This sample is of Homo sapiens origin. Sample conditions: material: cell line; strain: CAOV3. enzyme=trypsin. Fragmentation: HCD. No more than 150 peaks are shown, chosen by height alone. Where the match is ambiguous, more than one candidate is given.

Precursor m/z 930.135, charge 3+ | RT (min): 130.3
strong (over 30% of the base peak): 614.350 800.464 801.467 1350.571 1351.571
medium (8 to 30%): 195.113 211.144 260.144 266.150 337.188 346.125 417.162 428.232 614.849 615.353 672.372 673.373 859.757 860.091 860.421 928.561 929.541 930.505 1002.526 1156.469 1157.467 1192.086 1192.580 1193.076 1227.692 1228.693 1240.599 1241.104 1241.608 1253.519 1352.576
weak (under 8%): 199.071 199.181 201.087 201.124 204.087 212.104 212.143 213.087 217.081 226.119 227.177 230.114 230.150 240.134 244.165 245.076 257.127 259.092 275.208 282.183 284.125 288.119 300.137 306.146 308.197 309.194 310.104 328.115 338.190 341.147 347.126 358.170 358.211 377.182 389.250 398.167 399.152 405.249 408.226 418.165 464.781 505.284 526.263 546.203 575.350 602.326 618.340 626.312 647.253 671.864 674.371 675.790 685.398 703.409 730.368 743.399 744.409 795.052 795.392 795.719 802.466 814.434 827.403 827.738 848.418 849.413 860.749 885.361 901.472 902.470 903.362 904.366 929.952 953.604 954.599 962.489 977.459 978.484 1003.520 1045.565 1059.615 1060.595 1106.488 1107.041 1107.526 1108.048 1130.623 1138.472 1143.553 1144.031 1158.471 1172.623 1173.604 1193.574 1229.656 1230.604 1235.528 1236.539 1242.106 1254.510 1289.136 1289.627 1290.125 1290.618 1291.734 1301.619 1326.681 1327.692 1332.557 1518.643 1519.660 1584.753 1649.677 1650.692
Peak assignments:
389.250	y3 +LTR
575.350	y5 +SV
703.409	y6 +Q
800.464	y7 +P
464.781	y8++ +K
1059.615	y9 +M
1130.623	y10 +A
1227.692	y11 +P
614.350	y11++
671.864	y12++ +D
1143.553	y20++
1192.086	y21++ +P
1240.599	y22++ +P
827.403	y22+++
1289.136	y23++ +P
859.757	y23+++
211.144	b2 +PL
308.197	b3 +P
405.249	b4 +P
1107.041	b20++
685.398	y6-H2O
284.125	DPA internal
300.137	PAM internal
428.232	PAMK internal
614.849	y11++ M+1
615.353	y11++ M+2
672.372	y12++ M+1
801.467	y7 M+1
802.466	y7 M+2
827.738	y22+++ M+1
860.091	y23+++ M+1
860.421	y23+++ M+2
860.749	y23+++ M+3
1192.580	y21++ M+1
1193.076	y21++ M+2
1193.574	y21++ M+3
1228.693	y11 M+1
1241.104	y22++ M+1
1241.608	y22++ M+2
1242.106	y22++ M+3
1289.627	y23++ M+1
1290.125	y23++ M+2
1290.618	y23++ M+3
Shortlist: {"PLPPPPTQTEEEEDPAMKPQSVLTR via the M+1 peak": 0.90}
Mods: none; Theoretical neutral mass: 2786.3797 Da; Cleavages seen: 13 of 24; Taxon: Homo sapiens; Measured neutral mass: 2787.383 Da (M+1 peak)